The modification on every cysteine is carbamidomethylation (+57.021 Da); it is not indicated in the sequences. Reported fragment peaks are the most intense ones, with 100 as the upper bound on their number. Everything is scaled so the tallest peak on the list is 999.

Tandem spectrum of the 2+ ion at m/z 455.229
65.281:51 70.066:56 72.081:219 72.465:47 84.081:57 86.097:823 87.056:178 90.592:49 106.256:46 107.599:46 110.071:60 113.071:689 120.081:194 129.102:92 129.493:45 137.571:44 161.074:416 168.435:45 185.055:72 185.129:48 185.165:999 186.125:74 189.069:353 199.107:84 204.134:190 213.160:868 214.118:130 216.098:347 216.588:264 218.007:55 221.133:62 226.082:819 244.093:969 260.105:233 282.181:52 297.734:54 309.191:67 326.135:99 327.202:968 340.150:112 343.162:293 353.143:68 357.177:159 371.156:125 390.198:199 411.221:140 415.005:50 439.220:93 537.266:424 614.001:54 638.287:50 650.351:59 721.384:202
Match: GMALFGEGK - 99%
Elemental formula: C40H64N10O12S
Calculated monoisotopic mass: 908.4426 Da
Protein's organism: Homo sapiens
Order not fixed by the main ion series: G1-M2, G6-E7, G8-K9
Peak identities: internal GEG at 244.093 | imm. L/I at 86.097 | internal GEG-H2O at 226.082 | y5 at 537.266 | a2 at 161.074 | b2 at 189.069 | b3 at 260.105 | y7 at 721.384 | y4 at 390.198 | imm. F at 120.081 | y2 at 204.134 | y1-H2O at 129.102 | y2-H2O at 186.125 | y6 at 650.351 | imm. K-NH3 at 84.081

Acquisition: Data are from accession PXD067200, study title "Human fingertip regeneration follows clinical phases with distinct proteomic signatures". The material is from Homo sapiens. Sample conditions: material: wound fluid; clinical group: fingertip amputation wound; treatment: silicone finger cap. Digestion was done with trypsin. Acquisition instrument: Q Exactive HF.